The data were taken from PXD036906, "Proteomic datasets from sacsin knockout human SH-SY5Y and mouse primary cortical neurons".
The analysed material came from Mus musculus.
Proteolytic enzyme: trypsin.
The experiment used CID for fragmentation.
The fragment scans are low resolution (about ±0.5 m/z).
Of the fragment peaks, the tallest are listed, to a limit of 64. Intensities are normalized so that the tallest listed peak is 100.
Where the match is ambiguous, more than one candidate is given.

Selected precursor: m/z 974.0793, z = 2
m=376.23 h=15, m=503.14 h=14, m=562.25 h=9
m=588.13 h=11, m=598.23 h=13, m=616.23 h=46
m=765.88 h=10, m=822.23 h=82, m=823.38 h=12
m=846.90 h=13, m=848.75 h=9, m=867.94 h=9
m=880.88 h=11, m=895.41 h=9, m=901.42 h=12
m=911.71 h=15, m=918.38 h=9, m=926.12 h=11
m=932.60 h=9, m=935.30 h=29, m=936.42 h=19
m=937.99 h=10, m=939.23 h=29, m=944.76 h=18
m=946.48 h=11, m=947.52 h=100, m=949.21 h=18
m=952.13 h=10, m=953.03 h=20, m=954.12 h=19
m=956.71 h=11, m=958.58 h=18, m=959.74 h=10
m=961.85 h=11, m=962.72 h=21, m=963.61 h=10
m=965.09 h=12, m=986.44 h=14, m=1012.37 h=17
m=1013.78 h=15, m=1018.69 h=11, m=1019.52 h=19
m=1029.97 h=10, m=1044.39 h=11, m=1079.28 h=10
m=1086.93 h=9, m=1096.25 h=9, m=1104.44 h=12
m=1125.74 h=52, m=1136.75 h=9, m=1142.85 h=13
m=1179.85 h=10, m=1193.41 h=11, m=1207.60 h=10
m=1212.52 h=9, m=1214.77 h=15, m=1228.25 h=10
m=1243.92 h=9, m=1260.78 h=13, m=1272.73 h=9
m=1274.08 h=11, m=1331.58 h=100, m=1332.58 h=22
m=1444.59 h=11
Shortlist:
  (+229.16)-VSSLPWLLPYWK(+229.16) - 0.99
Molecular formula: C92[13C]8H149N17[15N]2O20
Monoisotopic mass: 1946.1435 Da
Precursor error: +0.3 ppm
From protein: Isoamyl acetate-hydrolyzing esterase 1 homolog (Iah1, Q9DB29)
Residues: 221-232
Organism: Mus musculus
Precursor neutral mass: 1946.144 Da
Stretches of unproven order: V1-S3, P5-L7, P9-Y10
Matched peaks: y1 = 376.23, b3 = 503.14, y2 = 562.25, b4-H2O = 598.23, b4 = 616.23, y4 = 822.23, y4+i = 823.38, y5-NH3 = 918.38, y5 = 935.30, y5+i = 936.42, parent-H2O²⁺ = 965.09, b7 = 1012.37, b8 = 1125.74, y8 = 1331.58, y8+i = 1332.58, y9 = 1444.59